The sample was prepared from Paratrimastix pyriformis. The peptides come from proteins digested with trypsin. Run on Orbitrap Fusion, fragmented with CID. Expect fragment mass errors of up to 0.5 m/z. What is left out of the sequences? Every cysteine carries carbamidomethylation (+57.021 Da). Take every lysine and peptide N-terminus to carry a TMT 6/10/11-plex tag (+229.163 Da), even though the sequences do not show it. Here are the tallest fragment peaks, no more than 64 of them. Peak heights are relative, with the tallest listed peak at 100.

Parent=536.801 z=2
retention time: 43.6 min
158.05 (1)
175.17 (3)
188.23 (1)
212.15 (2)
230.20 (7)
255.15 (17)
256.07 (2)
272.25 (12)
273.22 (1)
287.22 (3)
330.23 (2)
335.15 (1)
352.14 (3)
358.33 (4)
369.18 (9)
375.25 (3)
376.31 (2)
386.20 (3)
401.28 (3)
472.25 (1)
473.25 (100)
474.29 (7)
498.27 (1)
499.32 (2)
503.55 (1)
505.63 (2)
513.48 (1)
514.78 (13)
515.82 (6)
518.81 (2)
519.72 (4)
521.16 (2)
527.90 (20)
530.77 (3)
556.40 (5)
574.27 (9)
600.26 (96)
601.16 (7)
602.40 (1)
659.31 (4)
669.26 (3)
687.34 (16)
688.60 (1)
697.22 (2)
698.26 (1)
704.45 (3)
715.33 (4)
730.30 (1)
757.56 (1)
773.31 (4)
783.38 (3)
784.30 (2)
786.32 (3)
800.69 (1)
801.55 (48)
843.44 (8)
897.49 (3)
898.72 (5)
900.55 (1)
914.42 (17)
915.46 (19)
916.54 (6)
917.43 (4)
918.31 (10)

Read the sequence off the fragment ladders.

Precursor at m/z 536.801 and 2+, hence neutral mass 1071.587 Da.

We read the y series from the C-terminus, starting from water plus a proton (19.018):
y1 175.17: +156.15 = R
y2 272.25: +97.08 = P
y3 386.20: +113.95 = N
y4 499.32: +113.12 = L/I
y5 600.26: +100.94 = T
y6 715.33: +115.07 = D
y7 786.32: +70.99 = A
Subtract the last y ion from the whole peptide (MH+): 286.27 = G with the terminal +229.16

b series (read from the N-terminus; start 1.007, a proton):
b1 287.22: +286.21 = G with the terminal +229.16
b? 473.25: +186.03 = tentatively W, or A + D, or E + G, or S + V, order unknown
b? 574.27: +101.02 = T
b? 687.34: +113.07 = L/I
b? 801.55: +114.21 = N
From the end of the b ladder to the whole peptide (MH+, less water): 253.03 = tentatively P + R, order unknown

The spectrum is assigned to GADTINPR, calculated mass 1071.588 Da. The mass differences alone cannot distinguish L from I.

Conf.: 99%
Peak identities: 175.17 [y1], 255.15 [y2-NH3], 272.25 [y2], 287.22 [b1], 330.23 [a2], 369.18 [y3-NH3], 386.20 [y3], 473.25 [b3], 474.29 [b3 isotope], 499.32 [y4], 527.90 [precursor-H2O++], 556.40 [b4-H2O], 574.27 [b4], 600.26 [y5], 601.16 [y5 isotope], 669.26 [b5-H2O], 687.34 [b5], 715.33 [y6], 783.38 [b6-H2O], 784.30 [b6-H2O isotope], 786.32 [y7], 801.55 [b6]